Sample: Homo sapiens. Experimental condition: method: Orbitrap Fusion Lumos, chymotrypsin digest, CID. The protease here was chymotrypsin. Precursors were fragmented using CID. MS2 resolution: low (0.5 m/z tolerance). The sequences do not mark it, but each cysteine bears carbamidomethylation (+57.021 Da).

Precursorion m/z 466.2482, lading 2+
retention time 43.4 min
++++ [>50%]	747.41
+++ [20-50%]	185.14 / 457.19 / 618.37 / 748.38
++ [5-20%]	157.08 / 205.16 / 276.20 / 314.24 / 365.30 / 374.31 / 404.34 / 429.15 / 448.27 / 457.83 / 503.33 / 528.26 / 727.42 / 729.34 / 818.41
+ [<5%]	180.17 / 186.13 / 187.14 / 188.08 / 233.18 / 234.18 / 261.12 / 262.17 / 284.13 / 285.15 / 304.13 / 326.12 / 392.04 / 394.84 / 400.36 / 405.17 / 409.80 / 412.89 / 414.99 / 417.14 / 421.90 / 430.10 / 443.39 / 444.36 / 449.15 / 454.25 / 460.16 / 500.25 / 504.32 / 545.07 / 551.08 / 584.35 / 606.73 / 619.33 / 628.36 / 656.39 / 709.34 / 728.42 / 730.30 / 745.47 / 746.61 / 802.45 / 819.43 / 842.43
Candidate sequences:
  LAEDVKAW, probability 99%
Modifications: none
Mass error: +0.8 ppm
Matched intensity: 79%
Bonds covered: 7 of 7
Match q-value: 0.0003
From protein: Sulfhydryl oxidase 1 (QSOX1, O00391)
Species: Homo sapiens
Measured neutral mass: 930.482 Da
Peptide ends: one end was not made by the enzyme
Stretches of unproven order: none
Fragment annotation: y6 at 747.41, b2 at 185.14, y5 at 618.37, y6 13C at 748.38, parent-H2O++ at 457.19, b7 at 727.42, y3 at 404.34, y7 at 818.41, a2 at 157.08, y4 at 503.33, b4 at 429.15, y1 at 205.16, b3 at 314.24, y6++ at 374.31, y6-H2O at 729.34, b5 at 528.26, y2 at 276.20, y5 13C at 619.33, y7++ at 409.80, y1-NH3 at 188.08, y7 13C at 819.43, a6 at 628.36, b7 13C at 728.42, y3 13C at 405.17, y1-H2O at 187.14, b6 at 656.39, y4 13C at 504.32, y6-H2O 13C at 730.30, b4 13C at 430.10